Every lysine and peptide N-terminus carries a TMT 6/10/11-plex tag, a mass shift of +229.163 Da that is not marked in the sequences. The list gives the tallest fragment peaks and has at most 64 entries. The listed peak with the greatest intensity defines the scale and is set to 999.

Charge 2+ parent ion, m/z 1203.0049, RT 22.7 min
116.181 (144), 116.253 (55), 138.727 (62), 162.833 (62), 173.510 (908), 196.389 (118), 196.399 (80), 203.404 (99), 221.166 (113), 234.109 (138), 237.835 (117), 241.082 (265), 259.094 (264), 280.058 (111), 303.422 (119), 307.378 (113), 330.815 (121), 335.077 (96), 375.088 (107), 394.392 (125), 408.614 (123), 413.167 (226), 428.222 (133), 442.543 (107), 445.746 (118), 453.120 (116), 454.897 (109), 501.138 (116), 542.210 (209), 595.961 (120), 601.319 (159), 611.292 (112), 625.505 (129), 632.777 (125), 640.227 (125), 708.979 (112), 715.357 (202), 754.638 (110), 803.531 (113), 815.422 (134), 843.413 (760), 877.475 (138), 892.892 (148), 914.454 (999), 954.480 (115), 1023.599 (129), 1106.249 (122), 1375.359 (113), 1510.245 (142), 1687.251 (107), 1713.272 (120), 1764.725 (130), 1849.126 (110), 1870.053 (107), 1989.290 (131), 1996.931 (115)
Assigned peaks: y2+ +TN at 234.109, b4+ at 601.319, b5+ +N at 715.357, b6+ +Q at 843.413, b7+ +A at 914.454, a6+ at 815.422, internal-PGEE at 413.167, internal-PGEEE at 542.210
Peptide matches:
1. AEGNNQAPGEEEEEEEEATN (prob. 0.80)
2. something unlisted (prob. 0.20)

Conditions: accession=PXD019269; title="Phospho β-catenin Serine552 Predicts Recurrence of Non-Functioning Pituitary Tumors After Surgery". The sample derives from Homo sapiens. The sample: material: pituitary tumour tissue; clinical group: non-functioning pituitary tumour; extract: TiO2 phosphopeptide enrichment; tmt channels: non-invasive/non-recurrent (126), invasive (127, 129), recurrent (130); fraction: bRPLC fraction 7. Enzyme used for proteolysis: trypsin. Tandem mass spectra were obtained on LTQ Orbitrap by means of HCD fragmentation.